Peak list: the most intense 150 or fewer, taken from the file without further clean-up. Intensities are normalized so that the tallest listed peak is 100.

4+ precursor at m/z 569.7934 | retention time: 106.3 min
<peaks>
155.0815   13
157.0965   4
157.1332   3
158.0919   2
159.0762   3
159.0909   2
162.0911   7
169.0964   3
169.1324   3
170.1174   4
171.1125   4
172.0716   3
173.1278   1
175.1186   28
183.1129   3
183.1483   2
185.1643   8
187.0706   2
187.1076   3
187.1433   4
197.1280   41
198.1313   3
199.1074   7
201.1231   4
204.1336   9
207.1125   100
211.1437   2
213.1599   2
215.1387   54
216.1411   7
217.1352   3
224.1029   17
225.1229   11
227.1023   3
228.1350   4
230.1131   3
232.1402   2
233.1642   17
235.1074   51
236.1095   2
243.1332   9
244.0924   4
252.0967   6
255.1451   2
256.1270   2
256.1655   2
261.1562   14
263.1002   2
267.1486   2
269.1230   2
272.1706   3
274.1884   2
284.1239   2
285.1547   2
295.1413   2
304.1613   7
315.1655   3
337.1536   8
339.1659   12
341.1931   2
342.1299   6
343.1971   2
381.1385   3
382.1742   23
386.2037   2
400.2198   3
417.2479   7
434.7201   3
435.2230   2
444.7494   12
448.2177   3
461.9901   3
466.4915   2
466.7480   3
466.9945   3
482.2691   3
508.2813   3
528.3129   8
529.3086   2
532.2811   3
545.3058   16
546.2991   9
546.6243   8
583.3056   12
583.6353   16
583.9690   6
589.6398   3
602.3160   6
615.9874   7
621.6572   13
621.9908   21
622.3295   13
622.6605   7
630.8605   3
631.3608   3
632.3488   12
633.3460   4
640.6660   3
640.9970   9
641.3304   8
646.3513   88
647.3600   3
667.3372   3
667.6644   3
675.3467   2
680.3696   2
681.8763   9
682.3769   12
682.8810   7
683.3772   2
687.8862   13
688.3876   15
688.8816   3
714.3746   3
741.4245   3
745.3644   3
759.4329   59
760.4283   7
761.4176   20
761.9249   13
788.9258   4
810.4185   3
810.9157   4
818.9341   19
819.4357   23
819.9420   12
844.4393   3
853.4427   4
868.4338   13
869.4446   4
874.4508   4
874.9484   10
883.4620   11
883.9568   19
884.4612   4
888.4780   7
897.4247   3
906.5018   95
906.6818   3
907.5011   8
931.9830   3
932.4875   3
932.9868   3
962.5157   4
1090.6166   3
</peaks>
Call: EINGPEDFNGLKFRMPGLGGK
Match probability: 99%
Not ruled out: none
PTMs: none; Chemical formula: C101H158N28O30S; Theoretical neutral mass: 2275.1419 Da; Precursor mass error: +1.1 ppm; Matched intensity: 30%; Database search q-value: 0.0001; Protein match: Bacterial extracellular solute-binding protein, family 7 (SPO2573, Q5LQB9); Organism: Ruegeria pomeroyi; Observed mass: 2275.144 Da; Stretches of unproven order: E1-I2, G10-L11, F13-M15, P16-L18, G20-K21
Annotation: y2-NH3 at 187.1076; y2 at 204.1336; a2 at 215.1387; a2 isotope at 216.1411; b2-H2O at 225.1229; internal-GLG at 228.1350; b2 at 243.1332; y3 at 261.1562; internal-NGP at 269.1230; internal-GPE at 284.1239; internal-ING at 285.1547; b3-H2O at 339.1659; internal-PED at 342.1299; y6 at 528.3129; y15+++ at 546.2991; y17+++ at 621.6572; y17+++ isotope at 621.9908; y17+++ 2nd isotope at 622.3295; y17+++ 3rd isotope at 622.6605; y12++ at 630.8605; y12++ isotope at 631.3608; y18+++ at 640.6660; y13++ at 687.8862; y13++ isotope at 688.3876; y14++ at 761.4176; y14++ isotope at 761.9249; y15-NH3++ at 810.4185; y15-NH3++ isotope at 810.9157; y15++ at 818.9341; y15++ isotope at 819.4357; y15++ 2nd isotope at 819.9420; y16-H2O++ at 874.4508; y16-NH3++ at 874.9484; y16++ at 883.4620; y16++ isotope at 883.9568; y16++ 2nd isotope at 884.4612; y17++ at 931.9830; y17++ isotope at 932.4875; y17++ 2nd isotope at 932.9868; y9 at 962.5157; y10 at 1090.6166

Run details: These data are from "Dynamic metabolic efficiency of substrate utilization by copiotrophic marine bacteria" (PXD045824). Species listed for the study: Alteromonas macleodii and Ruegeria pomeroyi DSS-3. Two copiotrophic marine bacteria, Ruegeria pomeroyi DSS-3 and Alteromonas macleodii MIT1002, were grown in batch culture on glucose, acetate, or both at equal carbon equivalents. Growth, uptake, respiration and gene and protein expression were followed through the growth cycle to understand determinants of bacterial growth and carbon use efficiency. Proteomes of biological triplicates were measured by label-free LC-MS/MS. Recorded for this sample: strain: DSS-3; material: cells; medium: acetate. Cleaved with trypsin. Analysis was carried out on Orbitrap Fusion.